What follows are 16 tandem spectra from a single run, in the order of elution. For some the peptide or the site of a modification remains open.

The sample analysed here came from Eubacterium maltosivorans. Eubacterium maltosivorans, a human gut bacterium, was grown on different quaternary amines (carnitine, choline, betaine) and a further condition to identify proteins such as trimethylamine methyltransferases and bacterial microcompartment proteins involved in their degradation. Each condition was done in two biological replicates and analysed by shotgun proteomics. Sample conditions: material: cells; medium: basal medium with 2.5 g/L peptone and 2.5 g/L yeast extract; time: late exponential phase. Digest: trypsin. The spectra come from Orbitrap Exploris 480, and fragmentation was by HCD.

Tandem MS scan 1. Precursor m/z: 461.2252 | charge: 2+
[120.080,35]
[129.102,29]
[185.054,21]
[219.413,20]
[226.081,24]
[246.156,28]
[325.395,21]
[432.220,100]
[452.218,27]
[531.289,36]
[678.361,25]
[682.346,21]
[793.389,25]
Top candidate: QDFVGEAR
Match confidence: 99%
Other candidates: n/a
Fragment assignments:
246.156 y2
432.220 y4
531.289 y5
678.361 y6
793.389 y7
226.081 b2-H2O
452.218 prec-H2O 2+
120.080 immonium F

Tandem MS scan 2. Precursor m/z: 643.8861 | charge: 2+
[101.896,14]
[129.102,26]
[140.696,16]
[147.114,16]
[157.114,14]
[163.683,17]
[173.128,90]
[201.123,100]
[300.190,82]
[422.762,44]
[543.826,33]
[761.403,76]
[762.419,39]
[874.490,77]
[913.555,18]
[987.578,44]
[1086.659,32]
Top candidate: SIVIISDKNVAK
Match confidence: 90%
Other candidates: n/a
Fragment assignments:
147.114 y1
761.403 y7
874.490 y8
987.578 y9
1086.659 y10
543.826 y10 2+
201.123 b2
300.190 b3
129.102 y1-H2O
173.128 a2

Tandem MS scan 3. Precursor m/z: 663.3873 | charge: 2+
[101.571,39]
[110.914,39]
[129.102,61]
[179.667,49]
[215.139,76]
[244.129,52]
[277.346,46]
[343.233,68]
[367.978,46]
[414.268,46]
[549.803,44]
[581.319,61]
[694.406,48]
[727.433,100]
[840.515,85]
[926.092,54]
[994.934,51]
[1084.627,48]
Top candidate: EIDKIVVDAPVK
Match confidence: 90%
Other candidates: n/a
Fragment assignments:
343.233 y3
414.268 y4
727.433 y7
840.515 y8
129.102 y1-H2O
581.319 b5-H2O
215.139 a2
244.129 int DK

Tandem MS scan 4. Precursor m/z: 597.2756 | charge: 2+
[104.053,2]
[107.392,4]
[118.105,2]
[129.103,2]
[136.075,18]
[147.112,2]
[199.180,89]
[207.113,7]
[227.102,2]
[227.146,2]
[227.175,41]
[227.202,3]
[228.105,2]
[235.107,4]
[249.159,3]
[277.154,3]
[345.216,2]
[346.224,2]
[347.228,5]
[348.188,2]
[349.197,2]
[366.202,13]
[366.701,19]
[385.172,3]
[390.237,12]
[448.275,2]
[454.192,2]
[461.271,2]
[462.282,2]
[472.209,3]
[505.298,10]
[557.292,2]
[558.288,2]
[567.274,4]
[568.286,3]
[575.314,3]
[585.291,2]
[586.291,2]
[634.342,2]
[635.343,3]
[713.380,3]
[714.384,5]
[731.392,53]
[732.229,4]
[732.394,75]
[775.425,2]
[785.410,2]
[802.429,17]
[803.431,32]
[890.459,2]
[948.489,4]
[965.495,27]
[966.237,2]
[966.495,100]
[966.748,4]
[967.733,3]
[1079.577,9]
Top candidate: GDMDSITIGER
Match confidence: 90%
Other candidates: n/a
Fragment assignments:
575.314 y5
775.425 y7
890.459 y8
558.288 y5-NH3
104.053 immonium M
Another precursor seems to contribute: IIYAPEGTSLK/2 at m/z 596.33, with y1 147.112, b2 227.175, y3 347.228, b3 390.237, y4 448.275, y5 505.298, y6 634.342, y7 731.392, y8 802.429, y9 965.495

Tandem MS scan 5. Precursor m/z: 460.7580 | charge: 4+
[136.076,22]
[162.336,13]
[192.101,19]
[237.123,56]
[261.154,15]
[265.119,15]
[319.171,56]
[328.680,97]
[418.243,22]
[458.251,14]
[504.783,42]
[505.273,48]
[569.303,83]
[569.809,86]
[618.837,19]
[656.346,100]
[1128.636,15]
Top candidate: ILYRHPEVEVVSVGSR
Match confidence: 90%
Other candidates: n/a
Fragment assignments:
319.171 y3
418.243 y4
505.273 y5
504.783 b8 2+
569.303 b9 2+
618.837 b10 2+
136.076 immonium Y
569.809 b9 2+ M+1

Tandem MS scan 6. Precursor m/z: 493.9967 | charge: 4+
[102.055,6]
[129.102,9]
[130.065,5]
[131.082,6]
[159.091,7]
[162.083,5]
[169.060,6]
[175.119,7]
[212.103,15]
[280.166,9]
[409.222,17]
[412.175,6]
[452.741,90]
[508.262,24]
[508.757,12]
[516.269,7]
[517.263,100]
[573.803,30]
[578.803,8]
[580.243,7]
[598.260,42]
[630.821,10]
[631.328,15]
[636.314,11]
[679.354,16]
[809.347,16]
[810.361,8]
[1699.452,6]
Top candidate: EGDKWPNIESANVAMRR
Match confidence: 90%
Other candidates: n/a
Fragment assignments:
175.119 y1
409.222 y7 2+
452.741 y8 2+
517.263 y9 2+
573.803 y10 2+
630.821 y11 2+
679.354 y12 2+
516.269 y4-NH3
508.262 y9-H2O 2+
508.757 y9-NH3 2+
169.060 b2-H2O
412.175 b4-H2O
598.260 b5-H2O
809.347 b7-H2O
102.055 a1
212.103 int PN
159.091 immonium W
631.328 y11 2+ M+1

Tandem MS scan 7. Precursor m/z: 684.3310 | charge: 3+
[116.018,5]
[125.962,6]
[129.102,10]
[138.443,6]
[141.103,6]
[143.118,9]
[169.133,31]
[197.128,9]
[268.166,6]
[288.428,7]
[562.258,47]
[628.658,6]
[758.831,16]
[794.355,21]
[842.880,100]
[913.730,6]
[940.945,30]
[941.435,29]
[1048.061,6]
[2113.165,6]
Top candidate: GIPVPAGEEFSSYDEAARR
Match confidence: 90%
Other candidates: n/a
Fragment assignments:
758.831 y13 2+
794.355 y14 2+
842.880 y15 2+
940.945 y17 2+
268.166 b3
143.118 a2
169.133 int PV-CO
197.128 int PV

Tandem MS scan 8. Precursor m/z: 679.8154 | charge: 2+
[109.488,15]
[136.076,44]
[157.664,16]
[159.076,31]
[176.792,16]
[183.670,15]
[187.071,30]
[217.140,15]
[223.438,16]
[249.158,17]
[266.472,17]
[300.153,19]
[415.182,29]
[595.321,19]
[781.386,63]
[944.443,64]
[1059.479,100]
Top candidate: DAIDYGELSGYR
Match confidence: 90%
Other candidates: n/a
Fragment assignments:
595.321 y5
781.386 y7
944.443 y8
1059.479 y9
187.071 b2
300.153 b3
415.182 b4
159.076 a2
136.076 immonium Y

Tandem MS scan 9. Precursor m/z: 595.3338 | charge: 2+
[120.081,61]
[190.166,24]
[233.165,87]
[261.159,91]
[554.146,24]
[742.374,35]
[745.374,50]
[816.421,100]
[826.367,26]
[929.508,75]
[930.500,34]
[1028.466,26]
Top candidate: IFLADGDALVR
Match confidence: 90%
Other candidates: n/a
Fragment assignments:
745.374 y7
816.421 y8
929.508 y9
261.159 b2
233.165 a2
120.081 immonium F

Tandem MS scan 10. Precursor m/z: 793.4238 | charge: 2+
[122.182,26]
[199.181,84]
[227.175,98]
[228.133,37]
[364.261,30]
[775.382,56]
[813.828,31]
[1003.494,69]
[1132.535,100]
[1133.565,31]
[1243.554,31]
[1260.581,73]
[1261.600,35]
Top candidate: ILVQEEVADELAEK
Match confidence: 90%
Other candidates: n/a
Fragment assignments:
775.382 y7
1003.494 y9
1132.535 y10
227.175 b2
199.181 a2
228.133 int VQ

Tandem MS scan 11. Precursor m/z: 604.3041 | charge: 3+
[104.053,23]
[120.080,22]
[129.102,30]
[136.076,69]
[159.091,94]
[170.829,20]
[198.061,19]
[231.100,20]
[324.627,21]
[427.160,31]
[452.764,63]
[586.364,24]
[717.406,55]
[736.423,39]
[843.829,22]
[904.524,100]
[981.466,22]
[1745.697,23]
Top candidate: EEWADLYPAFAATAKK
Match confidence: 60%
Other candidates: n/a
Fragment assignments:
736.423 y7
904.524 y9
452.764 y9 2+
129.102 y1-H2O
427.160 b3-H2O
231.100 a2
120.080 immonium F
136.076 immonium Y
159.091 immonium W

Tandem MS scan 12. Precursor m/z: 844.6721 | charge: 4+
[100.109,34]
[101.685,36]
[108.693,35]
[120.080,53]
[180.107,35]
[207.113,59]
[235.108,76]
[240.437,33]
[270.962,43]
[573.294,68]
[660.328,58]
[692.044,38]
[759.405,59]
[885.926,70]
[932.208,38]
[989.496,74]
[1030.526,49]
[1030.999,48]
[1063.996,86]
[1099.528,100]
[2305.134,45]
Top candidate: FAFIPYLGKNDHSAQLEQVEVTEVSPVSDR
Match confidence: 60%
Other candidates: n/a
Fragment assignments:
573.294 y5
660.328 y6
759.405 y7
989.496 y9
1030.526 b18 2+
120.080 immonium F

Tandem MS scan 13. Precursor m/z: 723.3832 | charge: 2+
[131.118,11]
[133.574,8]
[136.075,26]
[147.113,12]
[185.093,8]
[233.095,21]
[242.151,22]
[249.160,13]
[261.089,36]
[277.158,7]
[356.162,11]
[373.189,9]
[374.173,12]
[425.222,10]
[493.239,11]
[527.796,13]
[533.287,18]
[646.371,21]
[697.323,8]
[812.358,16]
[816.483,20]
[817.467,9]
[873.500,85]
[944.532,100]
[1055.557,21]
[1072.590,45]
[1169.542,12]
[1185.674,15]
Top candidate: EMLQAGGLINLMR
Match confidence: 99%
Other candidates: n/a
Fragment assignments:
533.287 y4
646.371 y5
816.483 y7
873.500 y8
944.532 y9
1072.590 y10
1185.674 y11
261.089 b2
374.173 b3
1055.557 y10-NH3
356.162 b3-H2O
233.095 a2
242.151 int LQ
373.189 int MLQ

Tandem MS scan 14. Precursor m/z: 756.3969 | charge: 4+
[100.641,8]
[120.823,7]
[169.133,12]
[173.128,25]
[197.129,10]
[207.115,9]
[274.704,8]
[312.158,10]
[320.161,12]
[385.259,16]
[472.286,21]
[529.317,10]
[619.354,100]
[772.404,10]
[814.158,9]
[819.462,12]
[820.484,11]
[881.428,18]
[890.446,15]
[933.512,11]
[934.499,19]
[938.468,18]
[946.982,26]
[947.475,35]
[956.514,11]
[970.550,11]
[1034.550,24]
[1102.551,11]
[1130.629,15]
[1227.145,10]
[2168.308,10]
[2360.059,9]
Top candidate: GYVASDKNKYPGMPIGTLPVDSIFSPIR
Match confidence: 90%
Other candidates: n/a
Fragment assignments:
385.259 y3
472.286 y4
619.354 y5
819.462 y7
934.499 y8
1130.629 y10
320.161 b3
890.446 b17 2+
946.982 b18 2+
1102.551 b21 2+
881.428 b17-H2O 2+
938.468 b18-NH3 2+
169.133 int PV-CO
197.129 int PV
312.158 int PVD

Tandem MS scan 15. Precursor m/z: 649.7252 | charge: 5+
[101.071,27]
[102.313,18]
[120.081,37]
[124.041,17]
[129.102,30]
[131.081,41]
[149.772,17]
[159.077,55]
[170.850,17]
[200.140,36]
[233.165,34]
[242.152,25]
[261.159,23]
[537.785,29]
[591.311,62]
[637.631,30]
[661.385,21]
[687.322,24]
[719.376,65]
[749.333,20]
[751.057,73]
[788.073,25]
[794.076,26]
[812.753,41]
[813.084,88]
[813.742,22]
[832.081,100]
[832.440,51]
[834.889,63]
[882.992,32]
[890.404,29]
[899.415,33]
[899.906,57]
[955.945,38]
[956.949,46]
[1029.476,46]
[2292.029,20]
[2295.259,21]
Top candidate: KEGYIQIQNIFLETAANEKEHAEMFYK
Match confidence: 90%
Other candidates: n/a
Fragment assignments:
834.889 y14 2+
899.415 y15 2+
955.945 y16 2+
637.631 y16 3+
1029.476 y17 2+
591.311 b5
719.376 b6
832.440 b7
537.785 b9 2+
129.102 y1-H2O
890.404 y15-H2O 2+
101.071 immonium Q
120.081 immonium F

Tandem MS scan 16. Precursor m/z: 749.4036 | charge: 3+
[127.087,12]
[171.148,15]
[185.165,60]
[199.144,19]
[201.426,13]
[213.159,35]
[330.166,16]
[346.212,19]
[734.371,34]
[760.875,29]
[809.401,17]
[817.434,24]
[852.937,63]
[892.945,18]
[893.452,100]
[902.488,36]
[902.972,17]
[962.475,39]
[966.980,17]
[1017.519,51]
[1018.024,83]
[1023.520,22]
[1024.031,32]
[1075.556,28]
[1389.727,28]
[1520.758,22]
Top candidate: VLTEVAIMADKLDISEELTR
Match confidence: 90%
Other candidates: n/a
Fragment assignments:
734.371 y6
962.475 y8
1075.556 y9
1389.727 y12
1520.758 y13
760.875 y13 2+
817.434 y14 2+
852.937 y15 2+
902.488 y16 2+
1017.519 y18 2+
213.159 b2
185.165 a2
330.166 int TEV
1018.024 y18 2+ M+1